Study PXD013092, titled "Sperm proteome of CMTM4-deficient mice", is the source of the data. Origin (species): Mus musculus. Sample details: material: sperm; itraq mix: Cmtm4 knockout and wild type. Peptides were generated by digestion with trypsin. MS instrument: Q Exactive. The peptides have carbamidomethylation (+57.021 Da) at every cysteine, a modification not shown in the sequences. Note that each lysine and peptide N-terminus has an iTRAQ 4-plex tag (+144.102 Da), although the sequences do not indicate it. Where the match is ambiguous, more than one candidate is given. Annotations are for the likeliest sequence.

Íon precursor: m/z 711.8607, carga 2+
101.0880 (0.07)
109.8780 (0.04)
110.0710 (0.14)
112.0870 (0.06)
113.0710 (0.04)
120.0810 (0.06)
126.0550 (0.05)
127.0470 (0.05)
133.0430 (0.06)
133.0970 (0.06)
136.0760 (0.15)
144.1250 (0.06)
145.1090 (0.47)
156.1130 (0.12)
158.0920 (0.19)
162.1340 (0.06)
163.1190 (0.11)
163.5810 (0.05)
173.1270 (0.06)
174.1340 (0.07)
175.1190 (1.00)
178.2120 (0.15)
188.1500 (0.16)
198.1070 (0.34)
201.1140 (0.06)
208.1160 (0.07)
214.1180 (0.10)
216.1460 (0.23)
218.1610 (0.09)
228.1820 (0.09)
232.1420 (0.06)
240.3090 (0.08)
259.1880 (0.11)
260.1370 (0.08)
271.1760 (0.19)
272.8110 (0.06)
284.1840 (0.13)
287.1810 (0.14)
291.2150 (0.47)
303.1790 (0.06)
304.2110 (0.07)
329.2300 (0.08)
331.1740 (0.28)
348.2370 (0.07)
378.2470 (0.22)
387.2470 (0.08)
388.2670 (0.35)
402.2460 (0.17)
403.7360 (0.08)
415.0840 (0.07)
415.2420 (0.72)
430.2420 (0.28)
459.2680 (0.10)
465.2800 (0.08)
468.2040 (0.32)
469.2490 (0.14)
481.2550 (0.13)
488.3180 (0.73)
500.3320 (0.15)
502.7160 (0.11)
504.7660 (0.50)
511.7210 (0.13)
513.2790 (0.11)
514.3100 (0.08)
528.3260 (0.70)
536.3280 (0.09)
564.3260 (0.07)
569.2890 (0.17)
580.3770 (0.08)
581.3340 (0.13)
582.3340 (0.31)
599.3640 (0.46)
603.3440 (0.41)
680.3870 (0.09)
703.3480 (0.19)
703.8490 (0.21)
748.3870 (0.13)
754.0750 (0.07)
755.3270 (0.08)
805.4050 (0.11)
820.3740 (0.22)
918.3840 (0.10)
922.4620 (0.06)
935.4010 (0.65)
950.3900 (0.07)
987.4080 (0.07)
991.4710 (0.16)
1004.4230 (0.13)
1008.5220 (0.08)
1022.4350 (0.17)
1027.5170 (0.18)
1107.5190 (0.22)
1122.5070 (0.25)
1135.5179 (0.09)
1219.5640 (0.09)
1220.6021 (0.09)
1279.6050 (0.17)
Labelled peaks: 175.1190 = y1 +R | 488.3180 = y4 +SIL | 603.3440 = y5 +D | 805.4050 = y7 +SD | 991.4710 = y9 +GE | 1122.5070 = y10 +M | 820.3740 = b6 | 935.4010 = b7 +D | 468.2040 = b7++ | 1022.4350 = b8 +S | 511.7210 = b8++ | 1135.5179 = b9 +I | 158.0920 = y1-NH3 | 271.1760 = y2-NH3 | 1004.4230 = b8-H2O | 502.7160 = b8-H2O++ | 1107.5190 = a9 | 703.3480 = parent-NH3++ | 112.0870 = R-NH3 immonium | 145.1090 = intact tag | 703.8490 = parent-NH3++ 13C
Top candidate: RMGESDDSILR (confidence 99%)
Modifications: only the fixed ones
Theoretical neutral mass: 1421.7055 Da
Error: +1.0 ppm
Backbone bonds with an ion: 8 of 10
Measured neutral mass: 1421.707 Da